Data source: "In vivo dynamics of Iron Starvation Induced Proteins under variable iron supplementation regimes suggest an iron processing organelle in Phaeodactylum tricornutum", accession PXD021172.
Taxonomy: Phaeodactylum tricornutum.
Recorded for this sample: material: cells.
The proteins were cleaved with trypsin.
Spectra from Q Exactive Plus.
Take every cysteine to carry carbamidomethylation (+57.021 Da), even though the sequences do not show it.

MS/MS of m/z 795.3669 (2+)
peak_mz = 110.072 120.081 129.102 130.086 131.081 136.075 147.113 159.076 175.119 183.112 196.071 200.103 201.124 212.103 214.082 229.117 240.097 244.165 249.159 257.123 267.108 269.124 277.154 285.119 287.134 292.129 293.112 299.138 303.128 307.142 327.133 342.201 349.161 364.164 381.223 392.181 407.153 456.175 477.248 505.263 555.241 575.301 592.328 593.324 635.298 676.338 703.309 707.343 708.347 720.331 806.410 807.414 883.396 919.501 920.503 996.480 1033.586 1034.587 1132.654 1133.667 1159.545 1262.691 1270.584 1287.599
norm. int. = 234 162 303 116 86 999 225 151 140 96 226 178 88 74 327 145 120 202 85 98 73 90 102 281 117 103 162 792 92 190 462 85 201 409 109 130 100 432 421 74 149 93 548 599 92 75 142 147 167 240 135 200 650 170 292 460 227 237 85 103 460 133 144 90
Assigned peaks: 147.113 [y1] | 307.142 [y2] | 364.164 [y3] | 477.248 [y4] | 720.331 [y6] | 883.396 [y7] | 996.480 [y8] | 1159.545 [y9] | 1287.599 [y10] | 303.128 [b4] | 129.102 [y1-H2O] | 130.086 [y1-NH3] | 703.309 [y6-NH3] | 1270.584 [y10-NH3] | 635.298 [y10-H2O++] | 214.082 [b3-H2O] | 285.119 [b4-H2O] | 269.124 [int(SAQ-H2O)] | 287.134 [int(SAQ)] | 407.153 [int(YQD)] | 136.075 [imm. Y]
Best match: GSSAQYLYQDLGCK 99%
Modified residues: only the fixed ones
Calculated mass: 1588.7192 Da
Neutral mass: 1588.719 Da
Looks chimeric with: YYEVILVDPNHPK, 2+, precursor 793.91. Ions: 244.165 [y2] | 327.133 [b2] | 381.223 [y3] | 456.175 [b3] | 555.241 [b4] | 707.343 [y6] | 806.410 [y7] | 919.501 [y8]